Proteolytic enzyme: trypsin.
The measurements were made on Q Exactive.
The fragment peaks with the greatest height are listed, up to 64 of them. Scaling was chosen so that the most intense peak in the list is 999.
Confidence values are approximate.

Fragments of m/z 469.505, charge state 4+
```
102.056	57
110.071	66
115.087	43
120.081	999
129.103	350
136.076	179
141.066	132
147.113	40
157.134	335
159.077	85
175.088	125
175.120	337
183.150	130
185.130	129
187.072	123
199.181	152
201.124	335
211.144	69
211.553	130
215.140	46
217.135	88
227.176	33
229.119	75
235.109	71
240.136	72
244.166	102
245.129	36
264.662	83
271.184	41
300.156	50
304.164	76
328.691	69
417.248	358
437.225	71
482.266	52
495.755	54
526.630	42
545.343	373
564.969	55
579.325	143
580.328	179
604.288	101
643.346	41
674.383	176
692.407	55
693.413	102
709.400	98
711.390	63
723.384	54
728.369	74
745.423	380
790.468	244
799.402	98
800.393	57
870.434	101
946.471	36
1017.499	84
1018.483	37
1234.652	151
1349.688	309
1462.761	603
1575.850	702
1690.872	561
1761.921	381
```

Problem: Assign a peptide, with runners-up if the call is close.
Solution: IADLLDRDAFAEKLER
Certainty: 0.99

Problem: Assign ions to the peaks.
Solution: imm. E at 102.06; imm. F at 120.08; a2 at 157.13; internal AD-CO at 159.08; y1 at 175.12; b2 at 185.13; internal AD at 187.07; internal LL-CO at 199.18; internal DL-CO at 201.12; internal LL at 227.18; internal DL at 229.12; y4-NH3++ at 264.66; b3 at 300.16; y2 at 304.16; y5-H2O++ at 328.69; y3 at 417.25; y8++ at 482.27; y4 at 545.34; y5 at 674.38; y12-NH3++ at 723.38; y6 at 745.42; y10 at 1234.65; y11 at 1349.69; y12 at 1462.76; y13 at 1575.85; y14 at 1690.87; y15 at 1761.92

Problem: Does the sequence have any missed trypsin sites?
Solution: 2, on the C-terminal side of R7 and K13.

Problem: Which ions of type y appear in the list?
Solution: y1, y2, y3, y4, y5, y6, y8, y10, y11, y12, y13, y14 and y15.

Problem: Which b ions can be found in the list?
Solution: b2 and b3.

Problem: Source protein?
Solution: Adenylosuccinate synthetase (purA, P29726), residues 147 to 162.